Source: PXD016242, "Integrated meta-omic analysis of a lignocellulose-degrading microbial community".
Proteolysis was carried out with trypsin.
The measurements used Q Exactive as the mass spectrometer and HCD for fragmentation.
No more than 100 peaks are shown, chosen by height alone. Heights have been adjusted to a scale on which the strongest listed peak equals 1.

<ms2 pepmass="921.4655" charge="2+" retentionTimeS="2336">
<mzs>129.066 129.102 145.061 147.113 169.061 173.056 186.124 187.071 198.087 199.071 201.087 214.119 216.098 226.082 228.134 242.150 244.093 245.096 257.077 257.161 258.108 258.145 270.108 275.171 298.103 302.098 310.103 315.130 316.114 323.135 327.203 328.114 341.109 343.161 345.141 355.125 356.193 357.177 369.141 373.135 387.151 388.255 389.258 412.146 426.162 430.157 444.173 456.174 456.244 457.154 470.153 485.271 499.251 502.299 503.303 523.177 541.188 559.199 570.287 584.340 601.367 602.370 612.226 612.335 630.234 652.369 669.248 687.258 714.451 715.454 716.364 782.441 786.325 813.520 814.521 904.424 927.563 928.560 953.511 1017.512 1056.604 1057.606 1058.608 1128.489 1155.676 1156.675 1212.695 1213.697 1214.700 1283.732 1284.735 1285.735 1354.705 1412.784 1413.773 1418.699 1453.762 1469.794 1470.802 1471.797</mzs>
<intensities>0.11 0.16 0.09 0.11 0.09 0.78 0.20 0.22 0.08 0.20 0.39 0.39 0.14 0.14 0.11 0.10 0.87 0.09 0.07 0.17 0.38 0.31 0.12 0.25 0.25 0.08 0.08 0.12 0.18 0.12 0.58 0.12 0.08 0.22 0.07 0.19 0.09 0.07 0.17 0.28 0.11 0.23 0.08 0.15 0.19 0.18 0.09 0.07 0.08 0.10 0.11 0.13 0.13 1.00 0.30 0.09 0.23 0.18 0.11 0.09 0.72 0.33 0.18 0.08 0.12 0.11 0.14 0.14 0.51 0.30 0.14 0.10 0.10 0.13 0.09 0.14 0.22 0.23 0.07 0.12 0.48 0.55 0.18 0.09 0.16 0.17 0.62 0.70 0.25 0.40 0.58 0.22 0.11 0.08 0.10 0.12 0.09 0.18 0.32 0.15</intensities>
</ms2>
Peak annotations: 147.113 y1 +K; 275.171 y2 +Q; 388.255 y3 +L; 502.299 y4 +N; 601.367 y5 +V; 714.451 y6 +I; 813.520 y7 +V; 927.563 y8 +N; 1056.604 y9 +E; 1155.676 y10 +V; 145.061 b2 +SG; 216.098 b3 +A; 345.141 b4 +E; 687.258 b8; 786.325 b9 +V; 1128.489 b12 +ENV; 129.102 y1-H2O; 257.161 y2-H2O; 258.145 y2-NH3; 485.271 y4-NH3; 584.340 y5-NH3; 198.087 b3-H2O; 669.248 b8-H2O; 258.108 internal GAE; 315.130 internal GAEG; 327.203 internal NVI; 343.161 internal VEN; 356.193 internal NLQ; 456.244 internal ENVI; 389.258 y3+i; 503.303 y4+i; 602.370 y5+i; 715.454 y6+i; 814.521 y7+i; 928.560 y8+i; 1057.606 y9+i; 1058.608 y9+2i; 1156.675 y10+i
Best candidate: SGAEGS[Dehydrated]SEVENVIVNLQK
Probability: 0.45
Alternative assignments: SGAEGSS[Dehydrated]EVENVIVNLQK (prob. 0.35); SGAEGSSE[Dehydrated]VENVIVNLQK (prob. 0.05); something unlisted (prob. 0.15)
Source protein: Prepilin-type N-terminal cleavage/methylation domain-containing protein (Cthe_1104, A3DEF7)
Protein positions: 74-91
Protein's organism: Acetivibrio thermocellus
Observed mass: 1840.916 Da